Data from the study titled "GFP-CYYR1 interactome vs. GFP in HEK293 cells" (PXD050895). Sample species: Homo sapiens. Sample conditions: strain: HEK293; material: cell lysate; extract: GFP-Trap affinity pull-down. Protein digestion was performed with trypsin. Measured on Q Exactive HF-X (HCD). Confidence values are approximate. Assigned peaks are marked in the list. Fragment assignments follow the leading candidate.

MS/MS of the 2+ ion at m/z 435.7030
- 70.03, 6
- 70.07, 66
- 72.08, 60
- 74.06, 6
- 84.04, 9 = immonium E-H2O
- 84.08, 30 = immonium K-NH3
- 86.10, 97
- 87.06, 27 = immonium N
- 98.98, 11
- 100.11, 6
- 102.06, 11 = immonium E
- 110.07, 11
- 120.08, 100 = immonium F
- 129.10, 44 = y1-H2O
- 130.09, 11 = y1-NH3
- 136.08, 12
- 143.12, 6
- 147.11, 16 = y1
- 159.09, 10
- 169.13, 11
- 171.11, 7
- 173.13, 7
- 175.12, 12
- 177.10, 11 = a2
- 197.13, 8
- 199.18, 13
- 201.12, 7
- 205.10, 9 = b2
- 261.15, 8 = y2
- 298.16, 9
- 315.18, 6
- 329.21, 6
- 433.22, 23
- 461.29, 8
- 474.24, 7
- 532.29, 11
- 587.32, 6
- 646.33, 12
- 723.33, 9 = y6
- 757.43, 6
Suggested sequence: FGFEENK
Estimated probability: 99%
Alternative assignments: none
Formula: C40H55N9O13
Share of listed intensity explained: 39%
Bonds covered: 4 of 6
Precursor neutral mass: 869.391 Da
Stretches of unproven order: F3-E5